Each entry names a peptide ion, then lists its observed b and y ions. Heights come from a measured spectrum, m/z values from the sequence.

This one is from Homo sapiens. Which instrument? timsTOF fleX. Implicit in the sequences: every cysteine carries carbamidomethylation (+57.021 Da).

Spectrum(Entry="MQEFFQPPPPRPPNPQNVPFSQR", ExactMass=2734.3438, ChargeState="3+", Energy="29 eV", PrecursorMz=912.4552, peaks=[(260.106, 1.00, "b2"), (683.286, 0.31, "b5"), (811.344, 0.71, "b6"), (832.406, 0.38, "b14^2"), (914.484, 0.77, "y16^2"), (963.011, 0.72, "y17^2")])

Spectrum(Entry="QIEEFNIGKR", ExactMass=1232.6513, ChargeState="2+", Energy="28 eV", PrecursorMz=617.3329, peaks=[(360.235, 0.94, "y3"), (587.362, 0.85, "y5"), (734.431, 1.00, "y6"), (761.346, 0.57, "b6"), (863.473, 0.70, "y7"), (992.516, 0.71, "y8")])

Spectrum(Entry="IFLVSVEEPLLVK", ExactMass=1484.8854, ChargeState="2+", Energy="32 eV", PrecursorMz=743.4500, peaks=[(261.160, 1.00, "b2"), (374.244, 0.71, "b3"), (473.312, 0.78, "b4"), (560.344, 0.21, "b5"), (569.402, 0.50, "y5"), (659.413, 0.37, "b6"), (698.445, 0.50, "y6"), (788.455, 0.42, "b7"), (827.487, 0.69, "y7"), (917.498, 0.28, "b8"), (926.556, 0.23, "y8"), (1013.588, 0.75, "y9"), (1014.551, 0.37, "b9"), (1112.656, 0.38, "y10"), (1225.740, 0.39, "y11"), (1240.719, 0.14, "b11"), (1339.787, 0.46, "b12"), (1372.809, 0.35, "y12")])

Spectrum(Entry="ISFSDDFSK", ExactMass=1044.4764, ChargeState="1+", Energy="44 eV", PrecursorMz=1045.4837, peaks=[(381.213, 0.93, "y3"), (496.240, 1.00, "y4"), (698.299, 0.73, "y6"), (812.346, 0.42, "b7"), (845.368, 0.61, "y7"), (899.378, 0.50, "b8"), (932.400, 0.14, "y8")])

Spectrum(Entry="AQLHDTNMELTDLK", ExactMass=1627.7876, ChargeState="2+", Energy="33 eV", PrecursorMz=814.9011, peaks=[(260.197, 1.00, "y2"), (375.224, 0.87, "y3"), (450.246, 0.56, "b4"), (476.271, 0.85, "y4"), (565.273, 0.94, "b5"), (589.356, 0.85, "y5"), (666.321, 0.26, "b6"), (718.398, 0.39, "y6"), (780.363, 0.52, "b7"), (911.404, 0.26, "b8"), (1040.447, 0.49, "b9"), (1064.529, 0.66, "y9"), (1179.556, 0.37, "y10"), (1254.578, 0.34, "b11"), (1316.615, 0.41, "y11")])

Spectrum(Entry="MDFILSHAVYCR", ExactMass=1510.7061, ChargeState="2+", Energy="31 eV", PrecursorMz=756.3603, peaks=[(247.075, 0.59, "b2"), (394.143, 1.00, "b3"), (507.227, 0.72, "b4"), (597.281, 0.44, "y4"), (668.318, 0.48, "y5"), (805.377, 0.45, "y6"), (844.402, 0.79, "b7"), (892.409, 0.16, "y7"), (1005.493, 0.33, "y8"), (1118.578, 0.24, "y9")])

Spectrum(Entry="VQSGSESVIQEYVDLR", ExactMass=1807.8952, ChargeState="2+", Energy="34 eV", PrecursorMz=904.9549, peaks=[(228.134, 1.00, "b2"), (288.203, 0.78, "y2"), (315.166, 0.50, "b3"), (372.188, 0.49, "b4"), (403.230, 0.86, "y3"), (459.220, 0.14, "b5"), (502.298, 0.67, "y4"), (588.262, 0.89, "b6"), (665.362, 0.56, "y5"), (675.294, 0.22, "b7"), (774.363, 0.67, "b8"), (794.404, 0.36, "y6"), (887.447, 0.61, "b9"), (922.463, 0.47, "y7"), (1015.505, 0.46, "b10"), (1035.547, 0.53, "y8"), (1134.615, 0.17, "y9"), (1144.548, 0.25, "b11"), (1221.647, 0.38, "y10"), (1350.690, 0.25, "y11"), (1406.680, 0.25, "b13"), (1494.743, 0.30, "y13"), (1521.707, 0.54, "b14"), (1581.776, 0.38, "y14")])

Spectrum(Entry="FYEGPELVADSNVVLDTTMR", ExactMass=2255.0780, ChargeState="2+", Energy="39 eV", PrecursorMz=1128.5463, peaks=[(508.255, 0.60, "y4"), (836.383, 0.47, "b7"), (934.503, 0.52, "y8"), (1006.488, 0.45, "b9"), (1048.546, 0.56, "y9"), (1250.604, 0.28, "y11"), (1321.642, 1.00, "y12")])

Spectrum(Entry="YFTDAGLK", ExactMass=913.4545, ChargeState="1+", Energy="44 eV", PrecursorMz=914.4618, peaks=[(260.197, 1.00, "y2"), (388.255, 0.42, "y4"), (503.282, 0.78, "y5"), (527.214, 0.41, "b4"), (598.251, 0.36, "b5"), (604.330, 0.58, "y6"), (768.356, 0.55, "b7")])

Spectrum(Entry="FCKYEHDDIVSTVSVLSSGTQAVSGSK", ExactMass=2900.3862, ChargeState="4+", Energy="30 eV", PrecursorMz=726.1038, peaks=[(378.198, 0.67, "y4"), (461.235, 1.00, "y10^2"), (477.267, 0.58, "y5"), (504.751, 0.46, "y11^2"), (548.304, 0.41, "y6"), (561.293, 0.58, "y12^2"), (604.756, 0.31, "b9^2"), (654.290, 0.33, "b10^2"), (676.362, 0.41, "y7"), (697.806, 0.49, "b11^2"), (777.410, 0.54, "y8"), (797.864, 0.46, "b13^2"), (834.432, 0.39, "y9"), (841.380, 0.93, "b14^2"), (890.914, 0.54, "b15^2"), (921.464, 0.52, "y10"), (947.456, 0.59, "b16^2"), (1008.496, 0.33, "y11"), (1034.488, 0.50, "b18^2"), (1121.580, 0.23, "y12"), (1208.504, 0.19, "b9"), (1220.648, 0.33, "y13")])

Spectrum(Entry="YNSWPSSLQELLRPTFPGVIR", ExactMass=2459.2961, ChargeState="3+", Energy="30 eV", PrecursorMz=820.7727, peaks=[(278.114, 0.47, "b2"), (521.811, 0.81, "y9^2"), (551.225, 0.37, "b4"), (907.020, 0.88, "y16^2"), (955.547, 1.00, "y17^2"), (1092.102, 0.67, "y19^2"), (1149.124, 0.41, "y20^2")])